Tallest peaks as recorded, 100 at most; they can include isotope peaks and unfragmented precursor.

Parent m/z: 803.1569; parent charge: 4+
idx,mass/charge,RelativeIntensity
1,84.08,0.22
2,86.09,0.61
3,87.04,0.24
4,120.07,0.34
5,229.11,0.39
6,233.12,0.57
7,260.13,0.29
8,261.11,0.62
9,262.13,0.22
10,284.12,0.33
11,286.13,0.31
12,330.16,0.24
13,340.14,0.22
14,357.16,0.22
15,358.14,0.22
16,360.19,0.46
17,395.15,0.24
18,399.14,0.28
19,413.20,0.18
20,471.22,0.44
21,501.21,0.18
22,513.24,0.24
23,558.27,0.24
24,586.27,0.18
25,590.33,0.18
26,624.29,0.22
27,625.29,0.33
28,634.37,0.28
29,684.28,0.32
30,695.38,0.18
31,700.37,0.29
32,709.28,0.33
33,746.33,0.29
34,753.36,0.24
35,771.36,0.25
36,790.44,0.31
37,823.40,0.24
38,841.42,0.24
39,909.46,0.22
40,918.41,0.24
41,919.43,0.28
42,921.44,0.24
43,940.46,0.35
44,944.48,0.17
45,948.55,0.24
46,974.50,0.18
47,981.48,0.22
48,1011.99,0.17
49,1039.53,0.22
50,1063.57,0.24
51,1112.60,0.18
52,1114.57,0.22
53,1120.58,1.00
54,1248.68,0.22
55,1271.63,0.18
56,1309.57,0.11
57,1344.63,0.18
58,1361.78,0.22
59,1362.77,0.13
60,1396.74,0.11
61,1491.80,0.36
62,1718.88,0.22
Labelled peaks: y2 +IK at 260.13 | y6 at 634.37 | y8 +GV at 790.44 | y10 +AS at 948.55 | y11 +D at 1063.57 | y12 +G at 1120.58 | y13 +K at 1248.68 | y14 +I at 1361.78 | y17 +VEE at 1718.88 | y18++ +V at 909.46 | y20++ +PY at 1039.53 | b2 +(cam)-NN at 286.13 | b6 at 771.36 | b7 +F at 918.41 | b12 at 1491.80 | b16++ at 981.48 | y3-NH3 at 330.16 | b5-H2O at 624.29 | b6-H2O at 753.36 | b9-H2O at 1114.57 | a4 at 501.21 | b5-NH3 or y13++ at 625.29 | b12++ or y15++ at 746.33 | y26-NH3++ or y26-H2O++ at 1396.74 | immonium L/I at 86.09 | immonium F at 120.07 | y14 isotope at 1362.77
Call: (cam)-NNDKIEFLTPYVVEEIKGDASGVSSLSIK - low, 40% or NND(cam)KIEFLTPYVVEEIKGDASGVSSLSIK - very low, 10% or NNDK(cam)IEFLTPYVVEEIKGDASGVSSLSIK - very low, 10% or NNDKIE(cam)FLTPYVVEEIKGDASGVSSLSIK - very low, 5%
Localization is not certain.
Measured neutral mass: 3208.598 Da

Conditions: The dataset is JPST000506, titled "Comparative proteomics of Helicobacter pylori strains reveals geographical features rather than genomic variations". The peptides come from proteins digested with trypsin. Fragment m/z values are accurate only to about 0.5.